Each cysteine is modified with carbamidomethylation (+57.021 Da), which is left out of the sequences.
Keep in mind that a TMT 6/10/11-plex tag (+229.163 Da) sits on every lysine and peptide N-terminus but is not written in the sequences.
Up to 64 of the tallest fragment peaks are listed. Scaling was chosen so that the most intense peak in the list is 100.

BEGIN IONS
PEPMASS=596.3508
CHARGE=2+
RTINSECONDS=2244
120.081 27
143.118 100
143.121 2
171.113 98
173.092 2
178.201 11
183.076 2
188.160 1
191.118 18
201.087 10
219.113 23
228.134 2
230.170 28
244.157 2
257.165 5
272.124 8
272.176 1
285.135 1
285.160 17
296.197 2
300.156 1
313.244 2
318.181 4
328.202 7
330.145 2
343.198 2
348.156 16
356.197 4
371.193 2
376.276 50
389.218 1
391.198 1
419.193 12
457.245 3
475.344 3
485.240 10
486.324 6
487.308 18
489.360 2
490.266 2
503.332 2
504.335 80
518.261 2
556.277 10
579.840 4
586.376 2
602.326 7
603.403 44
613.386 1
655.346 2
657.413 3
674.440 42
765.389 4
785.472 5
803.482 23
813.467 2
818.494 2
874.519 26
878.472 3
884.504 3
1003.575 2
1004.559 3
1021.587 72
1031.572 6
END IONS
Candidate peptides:
  GCAAVQK, probability 90%
PTMs: only the fixed ones; Molecular formula: C45[13C]8H92N12[15N]2O14S; Calculated mass: 1190.6847 Da; Share of listed intensity explained: 32%; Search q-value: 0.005; Protein's organism: Mus musculus
Fragment assignments: 376.276 -> y1, 504.335 -> y2, 603.403 -> y3, 674.440 -> y4, 518.261 -> b3, 486.324 -> y2-H2O, 487.308 -> y2-NH3, 586.376 -> y3-NH3, 657.413 -> y4-NH3, 490.266 -> a3, 230.170 -> cleaved tag

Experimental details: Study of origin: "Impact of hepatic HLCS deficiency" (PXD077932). Biological source: Mus musculus. Recorded for this sample: run type: fraction series; material: liver; genotype: Hlcs floxed; time: 24 h fasted; tmt mix: eGFP-injected control and iCre-injected Hlcs liver knockout; fraction: 2. Proteins were proteolysed with trypsin. Tandem mass spectra were obtained on Orbitrap Fusion Lumos by means of HCD fragmentation.